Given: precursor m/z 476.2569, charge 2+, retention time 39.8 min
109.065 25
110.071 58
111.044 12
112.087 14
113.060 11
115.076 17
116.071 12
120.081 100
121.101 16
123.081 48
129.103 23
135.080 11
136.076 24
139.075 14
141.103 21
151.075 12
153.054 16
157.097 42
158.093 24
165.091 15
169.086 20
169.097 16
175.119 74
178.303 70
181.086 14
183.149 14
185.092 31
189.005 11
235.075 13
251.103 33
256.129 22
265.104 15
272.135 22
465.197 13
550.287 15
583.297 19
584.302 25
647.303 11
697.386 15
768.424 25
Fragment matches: 175.119 y1 | 583.297 y4 | 185.092 b2 | 256.129 b3 | 158.093 y1-NH3 | 272.135 y2-NH3 | 157.097 a2 | 112.087 immonium R-NH3 | 120.081 immonium F
Candidates, best first:
  SPALFFNR | good
Modified residues: none; Precursor error: +1.9 ppm; Intensity explained: 35%; Bonds covered: 4 of 7; Precursor neutral mass: 950.499 Da; Residues whose order the peaks leave open: S1-P2, F5-N7

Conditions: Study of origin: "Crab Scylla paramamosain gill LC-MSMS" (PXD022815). Biological source: Scylla paramamosain. Label-free proteomics of mud crab gills to study responses to low (5 ppt) and high (33 ppt) salinity compared with 25 ppt control, after 6 hours and 10 days of exposure. Three individuals per group were sampled. The peptides come from proteins digested with trypsin. The peptide ions were fragmented by HCD; the mass spectrometer was Orbitrap Fusion Lumos.